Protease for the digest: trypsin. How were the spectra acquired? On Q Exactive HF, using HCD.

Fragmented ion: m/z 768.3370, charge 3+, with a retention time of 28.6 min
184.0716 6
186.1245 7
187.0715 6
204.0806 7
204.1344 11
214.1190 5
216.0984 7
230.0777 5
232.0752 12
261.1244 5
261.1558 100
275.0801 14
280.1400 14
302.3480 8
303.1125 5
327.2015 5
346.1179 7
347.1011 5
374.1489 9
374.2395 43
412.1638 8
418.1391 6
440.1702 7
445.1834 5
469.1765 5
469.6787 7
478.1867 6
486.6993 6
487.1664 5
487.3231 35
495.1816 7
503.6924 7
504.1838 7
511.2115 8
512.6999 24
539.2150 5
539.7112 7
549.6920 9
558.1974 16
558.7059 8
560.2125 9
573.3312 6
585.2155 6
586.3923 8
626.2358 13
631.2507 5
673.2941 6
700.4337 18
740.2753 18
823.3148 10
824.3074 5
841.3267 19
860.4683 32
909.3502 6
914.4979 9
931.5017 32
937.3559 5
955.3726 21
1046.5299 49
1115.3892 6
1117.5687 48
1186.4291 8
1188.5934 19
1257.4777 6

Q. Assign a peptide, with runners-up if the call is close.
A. AAHC[Carbamidomethyl]ADNTNC[Carbamidomethyl]AADAC[Carbamidomethyl]NVLIGGK
Estimated confidence: very strong, 99%
Alternatives: none close

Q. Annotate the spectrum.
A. 261.16 -> y3, 1046.53 -> y10, 1117.57 -> y11, 374.24 -> y4, 487.32 -> y5, 860.47 -> y8, 931.50 -> y9, 955.37 -> b9, 841.33 -> b8, 1188.59 -> y12, 700.43 -> y7, 740.28 -> b7, 558.20 -> b10(2+), 280.14 -> b3, 275.08 -> int NC[Carbamidomethyl], 626.24 -> b6, 232.08 -> int C[Carbamidomethyl]A, 204.13 -> y2, 823.31 -> b8-H2O, 549.69 -> b10-NH3(2+), 374.15 -> int C[Carbamidomethyl]NV, 412.16 -> b8-H2O(2+), 586.39 -> y6, 1186.43 -> b11, 511.21 -> b5, 440.17 -> b4, 204.08 -> int C[Carbamidomethyl]A-CO, 216.10 -> int NT, 469.68 -> b9-NH3(2+), 346.12 -> int NC[Carbamidomethyl]A, 186.12 -> y2-H2O, 418.14 -> int C[Carbamidomethyl]AAD, 1115.39 -> b10, 1257.48 -> b12, 478.19 -> b9(2+), 585.22 -> b11-NH3(2+), 187.07 -> int AD, 445.18 -> int AC[Carbamidomethyl]NV, 469.18 -> b9-H2O(2+), 937.36 -> b9-H2O, 824.31 -> b8-NH3, 303.11 -> int C[Carbamidomethyl]AA, 230.08 -> int DN, 347.10 -> int C[Carbamidomethyl]AD, 327.20 -> int NVL, 214.12 -> int NV

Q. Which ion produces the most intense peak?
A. m/z 261.1558 is identified as y3, representing the last 3 residues (GGK), charge 1+.

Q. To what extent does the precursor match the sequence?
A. The m/z calculates to 768.3369, so the error is +0.1 ppm.

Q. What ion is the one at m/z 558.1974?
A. m/z 558.1974 = b10(2+); the first 10 residues (AAHCADNTNC), charge 2+.

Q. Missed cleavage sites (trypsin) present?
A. No site was missed.